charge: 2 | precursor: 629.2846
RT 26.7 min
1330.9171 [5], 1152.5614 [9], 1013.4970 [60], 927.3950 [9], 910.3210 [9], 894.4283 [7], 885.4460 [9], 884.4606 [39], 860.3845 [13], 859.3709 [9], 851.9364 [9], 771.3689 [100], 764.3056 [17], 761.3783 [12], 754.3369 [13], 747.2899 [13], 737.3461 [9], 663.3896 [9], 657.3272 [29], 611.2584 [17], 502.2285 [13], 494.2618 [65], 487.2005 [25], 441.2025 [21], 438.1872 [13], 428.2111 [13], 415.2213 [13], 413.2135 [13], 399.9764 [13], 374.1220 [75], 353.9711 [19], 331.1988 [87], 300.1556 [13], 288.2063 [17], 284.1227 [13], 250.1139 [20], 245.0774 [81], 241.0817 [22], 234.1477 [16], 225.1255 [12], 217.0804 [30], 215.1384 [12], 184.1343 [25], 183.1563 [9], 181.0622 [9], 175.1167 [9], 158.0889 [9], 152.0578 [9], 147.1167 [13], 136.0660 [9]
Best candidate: DEEINYYPSK (prob. 0.99)
Modified residues: none; Theoretical neutral mass: 1256.5561 Da; Cleavages seen: 7 of 9; Order not shown by the fragments: D1-E2, S9-K10
Annotated peaks: y2 234.1477, y3 331.1988, y4 494.2618, y5 657.3272, y6 771.3689, y7 884.4606, y8 1013.4970, b2 245.0774, b3 374.1220, b4 487.2005, b6 764.3056, y6-NH3 754.3369, b6-NH3 747.2899, a2 217.0804

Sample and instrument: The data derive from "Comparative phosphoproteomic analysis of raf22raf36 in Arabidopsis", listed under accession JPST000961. Sampled organism(s): Arabidopsis thaliana. Cleavage enzyme: trypsin. Instrument used: TripleTOF 5600.